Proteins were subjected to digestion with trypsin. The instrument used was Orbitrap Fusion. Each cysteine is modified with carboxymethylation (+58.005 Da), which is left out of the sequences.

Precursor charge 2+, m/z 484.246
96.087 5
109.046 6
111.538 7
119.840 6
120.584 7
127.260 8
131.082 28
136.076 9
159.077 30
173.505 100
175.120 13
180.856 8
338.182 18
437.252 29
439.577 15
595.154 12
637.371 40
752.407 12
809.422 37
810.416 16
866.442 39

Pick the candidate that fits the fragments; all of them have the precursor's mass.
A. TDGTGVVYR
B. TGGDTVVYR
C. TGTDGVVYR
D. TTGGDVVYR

TGGDTVVYR, listed as B. The b and y ions that match come to 4 for A, 8 for B, 6 for C and 4 for D.

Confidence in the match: 99%
Ion assignments:
y5: 637.371
y8: 866.442
y7: 809.422
b2: 159.077
y3: 437.252
a2: 131.082
y2: 338.182
y1: 175.120
y6: 752.407
imm. Y: 136.076